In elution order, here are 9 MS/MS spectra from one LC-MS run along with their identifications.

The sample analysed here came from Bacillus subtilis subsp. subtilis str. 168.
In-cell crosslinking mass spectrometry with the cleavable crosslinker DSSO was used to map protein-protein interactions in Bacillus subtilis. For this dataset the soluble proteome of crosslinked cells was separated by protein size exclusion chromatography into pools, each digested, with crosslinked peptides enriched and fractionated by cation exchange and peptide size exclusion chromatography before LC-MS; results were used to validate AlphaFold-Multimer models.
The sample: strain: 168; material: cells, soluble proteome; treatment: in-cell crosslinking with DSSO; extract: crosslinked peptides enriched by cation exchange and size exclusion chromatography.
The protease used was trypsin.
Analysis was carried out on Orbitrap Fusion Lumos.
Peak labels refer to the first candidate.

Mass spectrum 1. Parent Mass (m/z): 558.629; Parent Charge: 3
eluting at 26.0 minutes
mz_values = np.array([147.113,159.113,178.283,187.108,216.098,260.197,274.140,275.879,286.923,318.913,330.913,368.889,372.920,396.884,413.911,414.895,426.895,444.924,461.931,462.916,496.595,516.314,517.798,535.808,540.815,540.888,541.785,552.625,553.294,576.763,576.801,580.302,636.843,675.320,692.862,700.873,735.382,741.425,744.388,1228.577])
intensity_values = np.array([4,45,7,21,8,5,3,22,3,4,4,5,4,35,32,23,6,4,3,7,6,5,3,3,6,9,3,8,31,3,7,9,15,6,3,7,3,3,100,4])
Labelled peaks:
147.113,y1
159.113,a2
187.108,b2
216.098,internal-SQ
260.197,y2
274.140,b3
496.595,y12+++
552.625,prec-H2O+++
580.302,y9++
636.843,y10++
700.873,y11++
735.382,y12-H2O++
744.388,y12++
Candidate: SVSQIEEQDRLEIK
Confidence: good
Next best: n/a
Modifications: none; Matched intensity: 49%; Measured neutral mass: 1672.865 Da

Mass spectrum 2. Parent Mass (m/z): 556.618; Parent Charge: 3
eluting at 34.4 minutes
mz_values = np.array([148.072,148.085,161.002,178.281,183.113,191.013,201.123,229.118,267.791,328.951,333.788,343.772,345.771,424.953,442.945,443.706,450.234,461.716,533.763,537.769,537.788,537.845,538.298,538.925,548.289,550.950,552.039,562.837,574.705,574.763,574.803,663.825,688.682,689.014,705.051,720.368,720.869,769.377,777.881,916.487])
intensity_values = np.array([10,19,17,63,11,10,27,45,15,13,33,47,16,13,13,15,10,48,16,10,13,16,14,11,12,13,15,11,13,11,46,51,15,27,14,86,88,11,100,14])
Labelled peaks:
201.123,a2
229.118,b2
450.234,y8-NH3++
663.825,y12++
720.368,y13++
720.869,y13++ iso1
777.881,y14++
916.487,y8
Candidate: IDLSDAHAAFTIHEK
Confidence: good
Next best: n/a
Modifications: none; Matched intensity: 41%; Measured neutral mass: 1666.832 Da

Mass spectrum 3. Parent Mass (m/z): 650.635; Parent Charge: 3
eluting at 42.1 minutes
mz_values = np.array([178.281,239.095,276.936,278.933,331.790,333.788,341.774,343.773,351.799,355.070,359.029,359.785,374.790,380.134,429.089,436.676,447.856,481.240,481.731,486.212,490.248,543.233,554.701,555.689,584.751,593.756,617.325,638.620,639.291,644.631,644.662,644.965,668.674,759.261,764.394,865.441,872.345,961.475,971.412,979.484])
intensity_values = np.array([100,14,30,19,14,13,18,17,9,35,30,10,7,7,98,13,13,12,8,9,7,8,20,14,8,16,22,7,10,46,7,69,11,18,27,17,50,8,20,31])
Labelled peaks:
380.134,b6++
436.676,b7++
481.240,y8-H2O++
481.731,y8-NH3++
486.212,b8++
490.248,y8++
543.233,b9++
584.751,b10-H2O++
593.756,b10++
617.325,y5
644.631,prec-H2O+++
644.965,prec-NH3+++
759.261,b6
764.394,y6
865.441,y7
872.345,b7
961.475,y8-H2O
971.412,b8
979.484,y8
Candidate: THEM[Oxidation]EDLVNTFENQVK
Confidence: good
Next best: n/a
Modifications: oxidation on M4; Matched intensity: 44%; Measured neutral mass: 1948.883 Da

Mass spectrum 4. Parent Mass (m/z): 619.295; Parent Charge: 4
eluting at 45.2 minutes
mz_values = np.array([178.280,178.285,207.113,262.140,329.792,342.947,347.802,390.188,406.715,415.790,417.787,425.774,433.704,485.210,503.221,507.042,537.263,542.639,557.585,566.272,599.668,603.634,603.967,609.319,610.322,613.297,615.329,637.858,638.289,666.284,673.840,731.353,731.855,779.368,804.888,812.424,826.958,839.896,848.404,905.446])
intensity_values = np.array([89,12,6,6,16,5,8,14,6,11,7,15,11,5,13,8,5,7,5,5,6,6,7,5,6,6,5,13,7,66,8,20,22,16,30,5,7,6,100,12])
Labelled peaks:
262.140,y2
390.188,b7++
433.704,b8++
485.210,b5-H2O
503.221,b5
603.634,y15+++
603.967,y15+++ iso1
609.319,y10++
638.289,a6
666.284,b6
673.840,y11++
731.353,y12++
731.855,y12++ iso1
779.368,b7
804.888,y13++
839.896,y14-NH3++
848.404,y14++
Candidate: RSDGSYISFDENAC[+71.0371]VIIRDDK
Confidence: good
Next best: n/a
Measured neutral mass: 2473.151 Da

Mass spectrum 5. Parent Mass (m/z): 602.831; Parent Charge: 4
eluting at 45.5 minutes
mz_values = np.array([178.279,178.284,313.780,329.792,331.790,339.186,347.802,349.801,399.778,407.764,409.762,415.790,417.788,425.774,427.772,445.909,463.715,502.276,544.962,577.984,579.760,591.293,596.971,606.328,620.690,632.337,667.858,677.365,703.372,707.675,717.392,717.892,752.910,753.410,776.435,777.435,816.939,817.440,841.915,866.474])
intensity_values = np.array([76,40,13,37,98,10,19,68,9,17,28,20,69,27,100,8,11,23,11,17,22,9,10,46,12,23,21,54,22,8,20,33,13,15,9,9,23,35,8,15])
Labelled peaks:
339.186,y7++
502.276,b15+++
544.962,b16+++
577.984,b17+++
606.328,y6
632.337,b12++
667.858,b13++
677.365,y7
717.392,b14++
717.892,b14++ iso1
752.910,b15++
753.410,b15++ iso1
776.435,y8
816.939,b16++
817.440,b16++ iso1
866.474,b17++
Candidate: IQSHDIGKGDVLAVAQVAGIM[Oxidation]AAK
Confidence: good
Next best: n/a
Modifications: oxidation on M21; Matched intensity: 33%; Measured neutral mass: 2407.295 Da

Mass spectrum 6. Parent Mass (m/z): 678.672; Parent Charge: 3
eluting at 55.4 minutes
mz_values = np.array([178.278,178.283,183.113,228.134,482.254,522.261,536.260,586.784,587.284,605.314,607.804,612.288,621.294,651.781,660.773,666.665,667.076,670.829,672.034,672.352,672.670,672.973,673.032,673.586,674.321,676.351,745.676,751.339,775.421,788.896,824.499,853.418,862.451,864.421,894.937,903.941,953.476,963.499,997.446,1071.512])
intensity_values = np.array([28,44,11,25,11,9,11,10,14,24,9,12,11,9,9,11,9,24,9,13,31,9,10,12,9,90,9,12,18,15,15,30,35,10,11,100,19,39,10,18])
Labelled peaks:
228.134,b3
482.254,y9++
536.260,b10++
586.784,b11++
587.284,b6-H2O
605.314,y5
621.294,b12-H2O++
670.829,b13-H2O++
672.670,prec-H2O+++
676.351,y6
775.421,y7
788.896,y14++
853.418,y15++
862.451,y8
894.937,y16-H2O++
903.941,y16++
953.476,y17++
963.499,y9
1071.512,b10
Candidate: GAVTEFDHTLTSVAEETVK
Confidence: firm
Next best: n/a
Modifications: none; Matched intensity: 67%; Measured neutral mass: 2032.994 Da

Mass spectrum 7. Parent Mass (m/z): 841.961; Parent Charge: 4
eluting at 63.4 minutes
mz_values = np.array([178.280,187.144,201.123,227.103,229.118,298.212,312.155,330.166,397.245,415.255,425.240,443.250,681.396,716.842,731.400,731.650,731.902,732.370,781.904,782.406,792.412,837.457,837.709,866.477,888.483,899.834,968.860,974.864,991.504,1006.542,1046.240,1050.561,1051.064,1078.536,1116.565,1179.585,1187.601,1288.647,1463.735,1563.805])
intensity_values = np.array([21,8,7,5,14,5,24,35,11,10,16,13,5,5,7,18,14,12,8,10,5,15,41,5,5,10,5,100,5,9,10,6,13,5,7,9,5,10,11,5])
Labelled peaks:
201.123,a2
227.103,internal-PE
229.118,b2
312.155,b3-H2O
330.166,b3
415.255,a4
425.240,b4-H2O
443.250,b4
732.370,y16++
781.904,y17++
782.406,y17++ iso1
837.457,prec-H2O++++
837.709,prec-NH3++++
866.477,y26+++
974.864,y29+++
991.504,y10
1046.240,y31+++
1050.561,y22++
1051.064,y22++ iso1
1078.536,y11
1179.585,y12
1463.735,y16
Candidate: LDTLPEVIQQKPDLVIVGGGITSAADKAETASK
Confidence: good
Next best: n/a
Modifications: none; Matched intensity: 71%; Measured neutral mass: 3363.815 Da

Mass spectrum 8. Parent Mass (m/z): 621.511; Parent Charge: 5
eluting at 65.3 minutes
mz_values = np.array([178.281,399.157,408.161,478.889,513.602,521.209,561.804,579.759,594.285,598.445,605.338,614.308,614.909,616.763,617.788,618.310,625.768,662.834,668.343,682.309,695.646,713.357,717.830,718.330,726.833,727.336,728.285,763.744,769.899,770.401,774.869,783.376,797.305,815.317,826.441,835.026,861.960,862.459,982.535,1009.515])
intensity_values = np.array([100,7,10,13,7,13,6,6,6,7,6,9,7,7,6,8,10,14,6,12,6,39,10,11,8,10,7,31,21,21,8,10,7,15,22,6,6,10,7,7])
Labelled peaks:
399.157,b8-H2O++
408.161,b8++
513.602,y13+++
521.209,b10++
561.804,y9++
625.768,b12-H2O++
662.834,y11++
668.343,y5
682.309,b13-H2O++
713.357,y12++
717.830,b14-H2O++
718.330,b14-H2O++ iso1
726.833,b14++
727.336,b14++ iso1
728.285,b7
763.744,y20+++
769.899,y13++
770.401,y13++ iso1
774.869,b15-NH3++
783.376,b15++
797.305,b8-H2O
815.317,b8
826.441,y14++
861.960,y15++
862.459,y15++ iso1
982.535,y17++
1009.515,y8
Candidate: THESDTGSPEVQIAILTDSINNLNEHLR
Confidence: good
Next best: n/a
Modifications: none; Matched intensity: 64%; Measured neutral mass: 3102.519 Da

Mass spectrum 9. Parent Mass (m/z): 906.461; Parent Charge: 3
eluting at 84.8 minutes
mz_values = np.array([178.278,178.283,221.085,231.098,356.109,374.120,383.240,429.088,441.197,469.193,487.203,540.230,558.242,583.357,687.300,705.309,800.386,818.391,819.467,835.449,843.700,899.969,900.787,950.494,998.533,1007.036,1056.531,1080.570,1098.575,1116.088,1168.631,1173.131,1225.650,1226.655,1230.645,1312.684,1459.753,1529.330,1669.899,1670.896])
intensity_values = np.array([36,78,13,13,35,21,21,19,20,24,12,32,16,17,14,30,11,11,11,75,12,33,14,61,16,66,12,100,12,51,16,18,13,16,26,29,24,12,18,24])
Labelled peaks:
231.098,a2
356.109,b3-H2O
374.120,b3
383.240,y3
469.193,b4-H2O
487.203,b4
540.230,b5-H2O
558.242,b5
583.357,y5
687.300,b6-H2O
705.309,b6
800.386,b7-H2O
818.391,b7
835.449,y16++
899.969,y17++
900.787,prec-NH3+++
950.494,y18++
1007.036,y19++
1080.570,y20++
1116.088,y21++
1168.631,y11
1225.650,y12
1226.655,y12 iso1
1312.684,y13
1459.753,y14
1669.899,y16
1670.896,y16 iso1
Candidate: EEDLAFLTEPIFSGSGLNDVSIHVK
Confidence: firm
Next best: n/a
Modifications: none; Matched intensity: 74%; Measured neutral mass: 2716.361 Da